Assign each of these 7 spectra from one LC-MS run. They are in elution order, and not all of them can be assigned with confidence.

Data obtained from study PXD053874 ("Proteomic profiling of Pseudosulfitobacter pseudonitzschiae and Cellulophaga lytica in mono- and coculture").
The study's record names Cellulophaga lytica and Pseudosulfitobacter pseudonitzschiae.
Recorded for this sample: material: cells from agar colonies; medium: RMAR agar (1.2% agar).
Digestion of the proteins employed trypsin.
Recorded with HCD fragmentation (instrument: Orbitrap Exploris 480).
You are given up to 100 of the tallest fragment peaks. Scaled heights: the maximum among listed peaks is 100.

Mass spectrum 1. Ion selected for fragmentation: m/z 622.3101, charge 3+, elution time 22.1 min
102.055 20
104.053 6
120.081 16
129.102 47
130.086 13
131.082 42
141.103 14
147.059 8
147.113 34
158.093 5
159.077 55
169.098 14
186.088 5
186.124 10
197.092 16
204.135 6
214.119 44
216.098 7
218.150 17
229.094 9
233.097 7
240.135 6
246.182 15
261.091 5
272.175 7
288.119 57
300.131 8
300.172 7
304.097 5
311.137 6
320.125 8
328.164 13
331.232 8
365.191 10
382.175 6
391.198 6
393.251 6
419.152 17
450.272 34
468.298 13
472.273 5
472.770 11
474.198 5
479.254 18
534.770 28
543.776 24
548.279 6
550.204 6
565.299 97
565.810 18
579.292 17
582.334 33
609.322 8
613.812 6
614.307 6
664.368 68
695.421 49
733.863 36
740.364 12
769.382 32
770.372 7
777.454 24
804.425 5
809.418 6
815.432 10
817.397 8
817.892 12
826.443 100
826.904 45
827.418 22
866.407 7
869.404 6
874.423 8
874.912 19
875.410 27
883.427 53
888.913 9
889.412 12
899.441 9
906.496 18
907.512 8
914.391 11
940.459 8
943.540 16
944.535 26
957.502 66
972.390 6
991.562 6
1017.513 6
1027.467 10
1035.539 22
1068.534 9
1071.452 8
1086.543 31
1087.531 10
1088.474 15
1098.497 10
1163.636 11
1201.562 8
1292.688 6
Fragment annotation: y1 (147.113) | y2 (246.182) | y3 (393.251) | y4 (450.272) | y5 (565.299) | y6 (664.368) | y7 (777.454) | y8 (906.496) | y9 (1035.539) | y10 (1163.636) | y11 (1292.688) | y12²⁺ (733.863) | y13²⁺ (769.382) | y15²⁺ (883.427) | b2 (214.119) | b3 (328.164) | b9 (1088.474) | b10 (1201.562) | y1-H2O (129.102) | y1-NH3 (130.086) | y5-NH3 (548.279) | y14-H2O²⁺ (817.397) | y14-NH3²⁺ (817.892) | y15-H2O²⁺ (874.423) | y15-NH3²⁺ (874.912) | b2-NH3 (197.092) | b3-NH3 (311.137) | b4-NH3 (382.175) | b9-NH3 (1071.452) | a2 (186.124) | a3 (300.172) | int. NNA (300.131) | int. N[+0.9840]GF (320.125) | immonium E (102.055) | immonium F (120.081) | y15-NH3²⁺ M+1 (875.410)
Proposed peptide: VNNAC[+71.0371]EKEEIVN[+0.9840]GFVK
Confidence in the match: probable, 90%
Protein: Small ribosomal subunit protein bS1 (Celly_0178, F0RGI8)
Observed mass: 1863.908 Da

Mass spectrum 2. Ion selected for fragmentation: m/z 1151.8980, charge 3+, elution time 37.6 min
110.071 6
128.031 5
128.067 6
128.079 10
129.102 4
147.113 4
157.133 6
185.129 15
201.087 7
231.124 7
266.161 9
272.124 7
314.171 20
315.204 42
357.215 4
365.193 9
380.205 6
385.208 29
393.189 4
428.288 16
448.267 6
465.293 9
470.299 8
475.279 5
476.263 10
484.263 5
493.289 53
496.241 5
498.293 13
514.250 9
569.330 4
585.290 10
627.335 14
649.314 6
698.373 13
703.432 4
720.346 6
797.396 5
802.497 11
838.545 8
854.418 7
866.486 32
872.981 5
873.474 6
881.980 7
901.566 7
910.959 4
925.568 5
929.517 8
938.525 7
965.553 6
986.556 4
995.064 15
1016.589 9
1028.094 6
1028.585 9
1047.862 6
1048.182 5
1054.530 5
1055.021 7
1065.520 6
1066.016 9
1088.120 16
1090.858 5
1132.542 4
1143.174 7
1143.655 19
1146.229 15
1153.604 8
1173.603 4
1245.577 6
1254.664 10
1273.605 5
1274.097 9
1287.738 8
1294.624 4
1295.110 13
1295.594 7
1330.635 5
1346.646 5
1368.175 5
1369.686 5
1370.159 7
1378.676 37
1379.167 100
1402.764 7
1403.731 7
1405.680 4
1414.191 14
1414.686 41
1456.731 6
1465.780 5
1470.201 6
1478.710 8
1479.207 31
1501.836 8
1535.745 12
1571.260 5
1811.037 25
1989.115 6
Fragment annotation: y4 (484.263) | y8 (866.486) | y9 (965.553) | y12 (1254.664) | y13 (1369.686) | y14 (1456.731) | y15²⁺ (797.396) | y17²⁺ (854.418) | y18²⁺ (910.959) | y21²⁺ (1054.530) | y28²⁺ (1414.191) | y29²⁺ (1478.710) | b2 (185.129) | b3 (314.171) | b4 (385.208) | b5 (498.293) | b6 (627.335) | b7 (698.373) | b11 (1132.542) | b13 (1346.646) | y14-NH3²⁺ (720.346) | y27-NH3²⁺ (1370.159) | y29-NH3²⁺ (1470.201) | a2 (157.133) | a4 (357.215) | a5 (470.299) | p-NH3³⁺ (1146.229) | int. AEA (272.124) | int. IGGH (365.193) | immonium H (110.071) | y28²⁺ M+1 (1414.686)
Proposed peptide: LAEALEAPISDVDGMVIGGHSDTGMVPLTAHATR plus a sodium ion in place of a proton (+21.982 Da), site not determined
Confidence in the match: probable, 90%
Protein: Malate dehydrogenase (mdh, F0RGC3)
Observed mass: 3452.672 Da

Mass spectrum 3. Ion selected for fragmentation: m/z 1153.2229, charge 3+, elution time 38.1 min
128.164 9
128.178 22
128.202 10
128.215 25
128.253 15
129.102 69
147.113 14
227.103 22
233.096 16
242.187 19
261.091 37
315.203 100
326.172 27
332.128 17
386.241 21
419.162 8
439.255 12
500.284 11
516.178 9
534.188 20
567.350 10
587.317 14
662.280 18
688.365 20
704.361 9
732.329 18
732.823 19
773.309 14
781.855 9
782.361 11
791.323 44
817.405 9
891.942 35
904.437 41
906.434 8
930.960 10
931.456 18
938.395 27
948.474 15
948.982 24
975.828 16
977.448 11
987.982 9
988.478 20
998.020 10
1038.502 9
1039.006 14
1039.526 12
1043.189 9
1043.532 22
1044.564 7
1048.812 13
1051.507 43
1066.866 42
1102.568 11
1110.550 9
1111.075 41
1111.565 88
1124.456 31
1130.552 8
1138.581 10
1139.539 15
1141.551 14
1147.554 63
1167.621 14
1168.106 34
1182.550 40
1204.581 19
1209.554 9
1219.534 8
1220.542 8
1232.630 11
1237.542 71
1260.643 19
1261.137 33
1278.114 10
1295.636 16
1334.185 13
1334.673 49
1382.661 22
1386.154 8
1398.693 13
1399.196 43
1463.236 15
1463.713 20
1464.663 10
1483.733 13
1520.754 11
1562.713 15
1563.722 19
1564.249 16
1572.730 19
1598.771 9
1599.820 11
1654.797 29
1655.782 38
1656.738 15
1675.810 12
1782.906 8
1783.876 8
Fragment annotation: none
Proposed peptide: no peptide assigned
Observed mass: 3456.647 Da

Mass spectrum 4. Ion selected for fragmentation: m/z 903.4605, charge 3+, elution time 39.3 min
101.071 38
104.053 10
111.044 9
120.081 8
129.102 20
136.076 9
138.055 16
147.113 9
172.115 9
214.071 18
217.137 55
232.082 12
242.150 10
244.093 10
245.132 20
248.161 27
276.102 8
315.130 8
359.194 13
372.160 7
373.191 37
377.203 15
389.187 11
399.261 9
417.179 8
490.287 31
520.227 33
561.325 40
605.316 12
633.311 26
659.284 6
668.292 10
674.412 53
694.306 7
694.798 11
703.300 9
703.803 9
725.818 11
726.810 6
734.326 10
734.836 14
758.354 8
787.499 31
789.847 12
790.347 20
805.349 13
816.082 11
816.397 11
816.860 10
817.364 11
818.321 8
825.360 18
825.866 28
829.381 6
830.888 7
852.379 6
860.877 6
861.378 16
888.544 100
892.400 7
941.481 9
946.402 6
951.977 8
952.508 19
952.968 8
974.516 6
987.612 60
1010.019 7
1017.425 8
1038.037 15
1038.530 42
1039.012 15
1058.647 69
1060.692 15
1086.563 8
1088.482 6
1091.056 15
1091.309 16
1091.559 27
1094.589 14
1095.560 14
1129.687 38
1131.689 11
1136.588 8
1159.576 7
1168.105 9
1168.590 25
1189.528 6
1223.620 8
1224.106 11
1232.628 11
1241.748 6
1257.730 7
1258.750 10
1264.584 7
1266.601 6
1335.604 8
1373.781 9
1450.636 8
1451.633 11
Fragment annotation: y1 (147.113) | y2 (248.161) | y3 (377.203) | y4 (490.287) | y5 (561.325) | y6 (674.412) | y7 (787.499) | y8 (888.544) | y9 (987.612) | y10 (1058.647) | y11 (1129.687) | y12 (1257.730) | y20²⁺ (1038.037) | y21²⁺ (1094.589) | y22²⁺ (1168.105) | b2 (245.132) | b3 (373.191) | b4 (520.227) | b5 (633.311) | b7 (805.349) | b8 (892.400) | b12 (1335.604) | b12²⁺ (668.292) | b13 (1450.636) | b13²⁺ (725.818) | b14²⁺ (789.847) | b15²⁺ (825.360) | b16²⁺ (860.877) | y1-H2O (129.102) | y3-H2O (359.194) | y22-NH3²⁺ (1159.576) | y23-NH3²⁺ (1223.620) | b12-H2O²⁺ (659.284) | b15-NH3²⁺ (816.860) | b16-NH3²⁺ (852.379) | a2 (217.137) | a5 (605.316) | int. LQ (242.150) | int. DQ (244.093) | int. QM[Oxidation] (276.102) | int. ADQ (315.130) | int. LQM[Oxidation] (389.187) | int. TILA (399.261) | immonium Q (101.071) | immonium M (104.053) | b14²⁺ M+1 (790.347) | b15-NH3²⁺ M+1 (817.364) | b15²⁺ M+1 (825.866) | b16²⁺ M+1 (861.378) | y20²⁺ M+1 (1038.530) | b13 M+1 (1451.633)
Proposed peptide: MLQM[Oxidation]LGDSKEDADQAAVTILALETK isolated at M+1
Confidence in the match: probable, 95%
Modifications: oxidation on M4
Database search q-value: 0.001
Protein: Endothelin-converting enzyme 1 (Celly_1578, F0RA58)
Observed mass: 2707.360 Da (M+1 peak)

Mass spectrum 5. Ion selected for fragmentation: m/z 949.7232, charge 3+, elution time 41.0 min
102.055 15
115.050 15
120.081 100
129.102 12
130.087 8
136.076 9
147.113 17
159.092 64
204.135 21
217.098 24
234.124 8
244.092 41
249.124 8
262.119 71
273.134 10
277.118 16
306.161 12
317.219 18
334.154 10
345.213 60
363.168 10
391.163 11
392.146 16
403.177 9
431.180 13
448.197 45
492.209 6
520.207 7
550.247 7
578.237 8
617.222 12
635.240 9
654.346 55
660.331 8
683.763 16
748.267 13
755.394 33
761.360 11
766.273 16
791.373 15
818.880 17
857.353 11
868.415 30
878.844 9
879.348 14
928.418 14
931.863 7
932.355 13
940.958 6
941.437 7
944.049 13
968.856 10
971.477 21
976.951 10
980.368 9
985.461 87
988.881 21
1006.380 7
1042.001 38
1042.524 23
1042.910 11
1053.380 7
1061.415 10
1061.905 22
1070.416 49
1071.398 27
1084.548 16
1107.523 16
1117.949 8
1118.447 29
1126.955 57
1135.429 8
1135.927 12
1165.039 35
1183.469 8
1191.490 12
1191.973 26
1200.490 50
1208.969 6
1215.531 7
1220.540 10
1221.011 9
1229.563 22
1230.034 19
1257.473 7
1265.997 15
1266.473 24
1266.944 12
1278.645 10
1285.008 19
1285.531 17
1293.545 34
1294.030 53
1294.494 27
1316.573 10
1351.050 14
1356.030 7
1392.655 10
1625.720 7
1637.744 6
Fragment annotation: y1 (147.113) | y2 (204.135) | y3 (317.219) | y6 (660.331) | y7 (791.373) | y15²⁺ (931.863) | y16²⁺ (988.881) | y17²⁺ (1070.416) | y18²⁺ (1126.955) | y19²⁺ (1200.490) | y20²⁺ (1293.545) | b2 (262.119) | b3 (448.197) | b7 (985.461) | y1-H2O (129.102) | y1-NH3 (130.087) | y16-NH3²⁺ (980.368) | y17-H2O²⁺ (1061.415) | y17-NH3²⁺ (1061.905) | y18-H2O²⁺ (1117.949) | y18-NH3²⁺ (1118.447) | y19-H2O²⁺ (1191.490) | y19-NH3²⁺ (1191.973) | y20-NH3²⁺ (1285.008) | b4-NH3 (578.237) | b19-NH3²⁺ (1257.473) | a2 (234.124) | p-NH3³⁺ (944.049) | int. WF-CO (306.161) | int. WF (334.154) | immonium F (120.081) | immonium Y (136.076) | immonium W (159.092)
Proposed peptide: FNWFLYNNNDEFNYHMNNDLGK + a calcium ion in place of two protons (+37.947 Da) (site open)
Confidence in the match: probable, 90%
Protein: 4Fe-4S ferredoxin iron-sulfur binding domain-containing protein (Celly_1857, F0RCI3)
Observed mass: 2846.148 Da

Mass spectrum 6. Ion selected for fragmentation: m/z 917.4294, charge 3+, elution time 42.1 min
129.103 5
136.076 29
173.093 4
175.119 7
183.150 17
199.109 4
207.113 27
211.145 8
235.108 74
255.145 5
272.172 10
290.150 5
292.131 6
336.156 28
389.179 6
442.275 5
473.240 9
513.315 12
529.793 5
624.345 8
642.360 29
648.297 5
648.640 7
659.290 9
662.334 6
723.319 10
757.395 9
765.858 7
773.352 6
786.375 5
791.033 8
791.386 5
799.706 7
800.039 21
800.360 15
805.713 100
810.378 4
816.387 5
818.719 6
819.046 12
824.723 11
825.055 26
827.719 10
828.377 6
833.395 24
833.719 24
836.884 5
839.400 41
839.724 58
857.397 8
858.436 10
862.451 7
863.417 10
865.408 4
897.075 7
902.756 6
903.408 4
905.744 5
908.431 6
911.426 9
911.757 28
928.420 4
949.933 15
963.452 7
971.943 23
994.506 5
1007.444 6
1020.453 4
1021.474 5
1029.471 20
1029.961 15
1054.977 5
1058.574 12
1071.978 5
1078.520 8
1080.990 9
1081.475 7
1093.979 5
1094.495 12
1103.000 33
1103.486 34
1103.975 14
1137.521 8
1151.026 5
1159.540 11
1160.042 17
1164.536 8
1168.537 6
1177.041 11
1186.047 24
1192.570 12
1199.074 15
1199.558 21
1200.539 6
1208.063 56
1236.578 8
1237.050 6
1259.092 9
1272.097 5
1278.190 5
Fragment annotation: y1 (175.119) | y2 (272.172) | y4 (442.275) | y5 (513.315) | y6 (642.360) | y7 (757.395) | y8 (858.436) | y10 (1078.520) | y11 (1192.570) | y15²⁺ (857.397) | y18²⁺ (971.943) | y19²⁺ (1029.471) | y20²⁺ (1103.000) | y21²⁺ (1159.540) | y22²⁺ (1208.063) | y22³⁺ (805.713) | y23³⁺ (839.400) | b2 (235.108) | b3 (336.156) | b8 (865.408) | y2-NH3 (255.145) | y6-H2O (624.345) | y19-H2O²⁺ (1020.453) | y20-H2O²⁺ (1093.979) | y20-NH3²⁺ (1094.495) | y21-NH3²⁺ (1151.026) | y22-H2O²⁺ (1199.074) | y22-NH3²⁺ (1199.558) | a2 (207.113) | p-H2O³⁺ (911.426) | p-NH3³⁺ (911.757) | int. PIFD (473.240) | immonium Y (136.076) | y21²⁺ M+1 (1160.042)
Proposed peptide: YATPIFDGATLEQINGYTDEAGIPR plus a calcium ion in place of two protons (+37.947 Da), site not determined
Confidence in the match: probable, 90%
Protein: DNA-directed RNA polymerase subunit beta (rpoB, F0RA30)
Observed mass: 2749.266 Da

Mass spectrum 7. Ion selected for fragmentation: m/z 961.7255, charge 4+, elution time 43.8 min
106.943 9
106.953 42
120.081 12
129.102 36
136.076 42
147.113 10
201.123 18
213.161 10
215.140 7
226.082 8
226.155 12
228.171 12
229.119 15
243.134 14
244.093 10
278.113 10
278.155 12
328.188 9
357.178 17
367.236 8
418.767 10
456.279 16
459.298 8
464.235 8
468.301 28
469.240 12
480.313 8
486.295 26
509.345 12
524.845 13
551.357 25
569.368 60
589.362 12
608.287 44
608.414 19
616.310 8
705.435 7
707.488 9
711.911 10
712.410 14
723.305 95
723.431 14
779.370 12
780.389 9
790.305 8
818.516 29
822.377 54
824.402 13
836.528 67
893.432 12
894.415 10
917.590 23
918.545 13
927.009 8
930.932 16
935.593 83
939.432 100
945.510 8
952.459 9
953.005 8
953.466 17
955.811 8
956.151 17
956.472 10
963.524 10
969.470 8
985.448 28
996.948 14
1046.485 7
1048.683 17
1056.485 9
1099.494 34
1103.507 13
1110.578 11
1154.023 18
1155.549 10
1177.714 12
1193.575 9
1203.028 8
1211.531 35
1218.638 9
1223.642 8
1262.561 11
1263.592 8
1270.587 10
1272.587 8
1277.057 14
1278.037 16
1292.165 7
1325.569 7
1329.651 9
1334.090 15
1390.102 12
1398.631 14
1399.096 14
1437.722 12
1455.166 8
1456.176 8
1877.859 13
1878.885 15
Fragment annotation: y1 (147.113) | y2 (278.155) | y3 (464.235) | y5 (608.287) | y6 (723.305) | y7 (822.377) | y8 (985.448) | y9 (1099.494) | y10 (1262.561) | y15 (1877.859) | y15²⁺ (939.432) | y16²⁺ (996.948) | y17²⁺ (1046.485) | y18²⁺ (1103.507) | y19²⁺ (1154.023) | y20²⁺ (1211.531) | y21²⁺ (1277.057) | y22²⁺ (1334.090) | y24²⁺ (1455.166) | b2 (229.119) | b3 (328.188) | b4 (456.279) | b5 (569.368) | b7 (723.431) | b8 (836.528) | b8²⁺ (418.767) | b9 (935.593) | b9²⁺ (468.301) | b10 (1048.683) | b10²⁺ (524.845) | b11 (1177.714) | b11²⁺ (589.362) | b13²⁺ (711.911) | y1-H2O (129.102) | y15-NH3²⁺ (930.932) | y20-NH3²⁺ (1203.028) | y22-NH3²⁺ (1325.569) | y23-NH3²⁺ (1390.102) | b5-H2O (551.357) | b7-H2O (705.435) | b8-H2O (818.516) | b9-H2O (917.590) | b9-H2O²⁺ (459.298) | a2 (201.123) | int. IV (213.161) | int. LE-CO (215.140) | int. EN-H2O (226.082) | int. PK (226.155) | int. VK (228.171) | int. LE (243.134) | int. EN (244.093) | int. YN (278.113) | int. LEN (357.178) | int. PGIV (367.236) | int. DPKQ (469.240) | int. PKQDF (616.310) | int. PKQDFY (779.370) | immonium F (120.081) | immonium Y (136.076) | b13²⁺ M+1 (712.410)
Proposed peptide: EVVKIPGIVLENMDTNVDPKQDFYNYVN[Deamidated]GSWMK
Confidence in the match: confident, 99%
Modifications: deamidation on N28
Mass error: +5.0 ppm
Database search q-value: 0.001
Protein: Endothelin-converting enzyme 1 (Celly_1578, F0RA58)
Observed mass: 3842.873 Da